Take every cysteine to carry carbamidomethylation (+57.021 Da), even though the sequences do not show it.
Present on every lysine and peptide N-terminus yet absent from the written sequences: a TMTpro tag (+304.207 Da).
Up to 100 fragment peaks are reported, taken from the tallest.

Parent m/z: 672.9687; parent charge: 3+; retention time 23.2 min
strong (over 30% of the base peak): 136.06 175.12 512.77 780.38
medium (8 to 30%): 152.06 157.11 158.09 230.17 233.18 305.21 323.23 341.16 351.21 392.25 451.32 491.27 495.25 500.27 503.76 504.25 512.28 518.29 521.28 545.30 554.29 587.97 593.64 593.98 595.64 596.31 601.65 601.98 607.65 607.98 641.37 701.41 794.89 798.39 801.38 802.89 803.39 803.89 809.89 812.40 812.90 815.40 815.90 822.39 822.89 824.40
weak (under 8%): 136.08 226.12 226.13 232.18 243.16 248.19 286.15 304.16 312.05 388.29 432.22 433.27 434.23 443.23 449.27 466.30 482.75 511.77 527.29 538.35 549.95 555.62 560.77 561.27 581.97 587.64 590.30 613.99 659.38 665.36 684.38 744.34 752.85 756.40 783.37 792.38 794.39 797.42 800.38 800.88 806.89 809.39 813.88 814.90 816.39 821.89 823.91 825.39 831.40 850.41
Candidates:
1. SGS[Phospho]FDS[Phospho]RDRLQER 0.99
Monoisotopic mass: 2015.8788 Da; Matched intensity: 28%; Backbone bonds with an ion: 7 of 12; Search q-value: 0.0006; Neutral mass: 2015.884 Da; Stretches of unproven order: S3-D8
Fragment assignments: 157.11 = y1-H2O; 158.09 = y1-NH3; 175.12 = y1; 286.15 = y2-H2O; 304.16 = y2; 305.21 = intact tag; 351.21 = y5++; 392.25 = b1; 432.22 = y3; 449.27 = b2; 518.29 = b3-H3PO4; 521.28 = y8-H3PO4++; 527.29 = y4-H2O; 545.30 = y4; 665.36 = b4-H3PO4; 684.38 = y5-NH3; 701.41 = y5; 780.38 = b5-H3PO4

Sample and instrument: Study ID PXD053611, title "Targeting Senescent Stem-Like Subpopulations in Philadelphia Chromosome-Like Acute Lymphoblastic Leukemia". The biological source of the sample is Mus musculus. Sample details: run type: fraction series; material: leukemia cells from xenograft; health: CRLF2-rearranged Ph-like B-cell acute lymphoblastic leukemia; treatment: ruxolitinib in vivo; extract: TiO2 phosphopeptide enrichment; mixed channels: ruxolitinib 0, 3, 7, 28, 56 days in two xenograft models; fraction: 6. Proteins were subjected to digestion with trypsin. MS instrument: Q Exactive HF | fragmentation: HCD.